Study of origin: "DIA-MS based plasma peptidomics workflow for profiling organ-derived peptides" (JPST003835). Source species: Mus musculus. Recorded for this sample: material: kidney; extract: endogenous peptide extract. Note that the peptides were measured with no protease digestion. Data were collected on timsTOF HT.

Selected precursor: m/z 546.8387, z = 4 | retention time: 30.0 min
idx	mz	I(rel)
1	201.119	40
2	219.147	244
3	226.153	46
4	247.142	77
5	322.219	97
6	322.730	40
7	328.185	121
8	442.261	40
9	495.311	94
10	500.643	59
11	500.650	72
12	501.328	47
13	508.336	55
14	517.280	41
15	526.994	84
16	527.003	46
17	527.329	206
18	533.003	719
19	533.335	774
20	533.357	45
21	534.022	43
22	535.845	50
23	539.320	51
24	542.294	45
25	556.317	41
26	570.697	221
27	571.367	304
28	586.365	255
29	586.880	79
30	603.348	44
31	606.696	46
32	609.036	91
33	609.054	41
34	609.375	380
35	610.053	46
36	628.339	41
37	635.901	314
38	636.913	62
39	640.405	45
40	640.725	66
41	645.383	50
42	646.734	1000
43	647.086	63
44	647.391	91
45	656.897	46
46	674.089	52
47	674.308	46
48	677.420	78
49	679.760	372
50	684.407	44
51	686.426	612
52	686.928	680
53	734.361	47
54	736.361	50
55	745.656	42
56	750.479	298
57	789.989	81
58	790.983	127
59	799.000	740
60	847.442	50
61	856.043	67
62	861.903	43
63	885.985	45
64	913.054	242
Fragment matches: [(322.219, "y5(2+)"), (535.845, "y9(2+)"), (586.365, "y10(2+)"), (635.901, "y11(2+)"), (686.426, "y12(2+)"), (750.479, "y13(2+)"), (500.650, "y13(3+)"), (799.000, "y14(2+)"), (533.003, "y14(3+)"), (570.697, "y15(3+)"), (913.054, "y16(2+)"), (609.036, "y16(3+)"), (646.734, "y17(3+)"), (679.760, "y18(3+)"), (247.142, "b2"), (527.329, "y9-NH3(2+)"), (677.420, "y12-H2O(2+)"), (789.989, "y14-H2O(2+)"), (219.147, "a2"), (226.153, "int. PK"), (328.185, "int. VLD"), (533.335, "y14(3+) isotope"), (686.928, "y12(2+) isotope")]
Putative IDs:
  FVLDLPKTVTGKIERAKLR | 0.99
Chemical formula: C100H174N28O26 | Error: +4.7 ppm | Matched intensity: 73% | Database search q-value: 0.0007 | Protein match: Acyl-coenzyme A synthetase ACSM2, mitochondrial (Acsm2, Q8K0L3) | Organism: Mus musculus | Neutral mass: 2183.326 Da | Order taken from the database: G11-E14, R15-R19